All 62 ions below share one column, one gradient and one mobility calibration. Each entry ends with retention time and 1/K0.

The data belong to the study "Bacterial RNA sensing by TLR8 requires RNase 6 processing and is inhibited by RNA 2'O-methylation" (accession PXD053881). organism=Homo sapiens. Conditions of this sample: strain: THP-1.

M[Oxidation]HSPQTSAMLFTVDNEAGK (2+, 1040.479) RT 47.6 min; 1/K0 = 1.166
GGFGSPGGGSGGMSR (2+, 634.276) RT 15.8 min; 1/K0 = 0.895
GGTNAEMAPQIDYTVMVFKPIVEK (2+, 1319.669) RT 83.1 min; 1/K0 = 1.361
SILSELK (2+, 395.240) RT 44.0 min; 1/K0 = 0.760
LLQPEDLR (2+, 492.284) RT 37.3 min; 1/K0 = 0.824
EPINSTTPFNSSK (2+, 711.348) RT 29.8 min; 1/K0 = 0.996
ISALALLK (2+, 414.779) RT 61.8 min; 1/K0 = 0.763
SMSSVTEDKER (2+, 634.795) RT 6.9 min; 1/K0 = 0.937
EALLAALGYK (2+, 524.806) RT 69.9 min; 1/K0 = 0.845
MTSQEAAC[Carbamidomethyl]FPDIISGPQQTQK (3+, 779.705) RT 66.3 min; 1/K0 = 0.977
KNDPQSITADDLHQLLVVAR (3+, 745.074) RT 73.3 min; 1/K0 = 0.922
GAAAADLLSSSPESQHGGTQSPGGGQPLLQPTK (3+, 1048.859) RT 56.9 min; 1/K0 = 1.052
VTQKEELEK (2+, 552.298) RT 4.4 min; 1/K0 = 0.876
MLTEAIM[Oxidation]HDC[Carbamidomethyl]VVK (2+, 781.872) RT 36.2 min; 1/K0 = 1.064
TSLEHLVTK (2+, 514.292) RT 20.6 min; 1/K0 = 0.850
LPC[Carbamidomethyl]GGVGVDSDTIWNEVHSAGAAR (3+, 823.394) RT 72.0 min; 1/K0 = 1.018
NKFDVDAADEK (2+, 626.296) RT 13.2 min; 1/K0 = 0.913
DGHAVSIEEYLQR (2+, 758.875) RT 55.5 min; 1/K0 = 1.024
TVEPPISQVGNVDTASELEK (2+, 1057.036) RT 62.1 min; 1/K0 = 1.204
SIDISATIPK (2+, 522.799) RT 51.1 min; 1/K0 = 0.822
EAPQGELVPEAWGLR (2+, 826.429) RT 72.9 min; 1/K0 = 1.038
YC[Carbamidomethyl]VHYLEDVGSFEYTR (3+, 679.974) RT 66.1 min; 1/K0 = 0.852
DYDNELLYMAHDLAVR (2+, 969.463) RT 84.0 min; 1/K0 = 1.203
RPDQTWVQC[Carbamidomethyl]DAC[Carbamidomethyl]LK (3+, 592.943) RT 35.3 min; 1/K0 = 0.785
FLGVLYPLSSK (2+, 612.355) RT 75.1 min; 1/K0 = 0.915
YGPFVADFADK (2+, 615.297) RT 62.7 min; 1/K0 = 0.902
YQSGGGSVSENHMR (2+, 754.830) RT 7.2 min; 1/K0 = 1.001
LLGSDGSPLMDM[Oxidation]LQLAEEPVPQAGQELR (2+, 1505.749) RT 92.2 min; 1/K0 = 1.451
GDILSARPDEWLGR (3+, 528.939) RT 67.4 min; 1/K0 = 0.776
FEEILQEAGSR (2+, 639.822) RT 44.0 min; 1/K0 = 0.915
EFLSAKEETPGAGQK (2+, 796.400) RT 21.8 min; 1/K0 = 1.050
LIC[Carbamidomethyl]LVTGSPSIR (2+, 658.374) RT 59.8 min; 1/K0 = 0.932
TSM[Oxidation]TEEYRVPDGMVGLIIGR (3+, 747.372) RT 77.8 min; 1/K0 = 0.887
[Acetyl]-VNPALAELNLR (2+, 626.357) RT 74.3 min; 1/K0 = 0.940
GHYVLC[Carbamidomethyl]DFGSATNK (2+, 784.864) RT 36.7 min; 1/K0 = 1.024
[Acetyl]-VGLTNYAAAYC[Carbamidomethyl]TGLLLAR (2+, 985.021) RT 86.8 min; 1/K0 = 1.253
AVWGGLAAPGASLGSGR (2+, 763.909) RT 64.6 min; 1/K0 = 1.011
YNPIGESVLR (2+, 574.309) RT 46.7 min; 1/K0 = 0.876
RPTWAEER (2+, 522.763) RT 9.0 min; 1/K0 = 0.857
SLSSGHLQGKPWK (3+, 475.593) RT 15.1 min; 1/K0 = 0.790
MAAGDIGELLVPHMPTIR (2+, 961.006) RT 83.1 min; 1/K0 = 1.223
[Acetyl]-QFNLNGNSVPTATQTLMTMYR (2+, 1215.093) RT 78.2 min; 1/K0 = 1.297
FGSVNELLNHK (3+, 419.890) RT 42.9 min; 1/K0 = 0.747
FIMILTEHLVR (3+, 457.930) RT 71.7 min; 1/K0 = 0.791
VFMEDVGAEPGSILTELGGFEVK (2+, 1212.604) RT 91.3 min; 1/K0 = 1.274
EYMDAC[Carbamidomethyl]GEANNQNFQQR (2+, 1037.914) RT 31.0 min; 1/K0 = 1.157
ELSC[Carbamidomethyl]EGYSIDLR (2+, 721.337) RT 55.9 min; 1/K0 = 0.978
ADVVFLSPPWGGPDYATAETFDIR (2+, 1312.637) RT 89.9 min; 1/K0 = 1.308
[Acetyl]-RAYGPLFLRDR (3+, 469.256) RT 43.7 min; 1/K0 = 0.779
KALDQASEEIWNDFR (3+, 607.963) RT 69.9 min; 1/K0 = 0.829
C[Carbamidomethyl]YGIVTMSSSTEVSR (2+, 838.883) RT 46.6 min; 1/K0 = 1.023
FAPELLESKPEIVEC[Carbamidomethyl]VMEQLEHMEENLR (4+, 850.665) RT 95.1 min; 1/K0 = 1.032
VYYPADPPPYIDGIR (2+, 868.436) RT 68.7 min; 1/K0 = 1.080
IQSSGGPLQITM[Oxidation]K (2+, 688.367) RT 32.7 min; 1/K0 = 0.954
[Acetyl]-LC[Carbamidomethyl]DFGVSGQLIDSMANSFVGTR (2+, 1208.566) RT 94.6 min; 1/K0 = 1.262
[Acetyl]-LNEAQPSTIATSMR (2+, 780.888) RT 50.1 min; 1/K0 = 1.017
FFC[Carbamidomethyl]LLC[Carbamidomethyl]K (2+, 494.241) RT 61.9 min; 1/K0 = 0.817
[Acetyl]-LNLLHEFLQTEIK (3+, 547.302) RT 90.0 min; 1/K0 = 0.791
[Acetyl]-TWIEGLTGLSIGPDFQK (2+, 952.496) RT 91.8 min; 1/K0 = 1.119
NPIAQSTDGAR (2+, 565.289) RT 9.1 min; 1/K0 = 0.855
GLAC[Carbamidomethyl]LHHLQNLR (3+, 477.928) RT 28.7 min; 1/K0 = 0.841
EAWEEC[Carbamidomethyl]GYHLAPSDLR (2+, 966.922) RT 57.3 min; 1/K0 = 1.128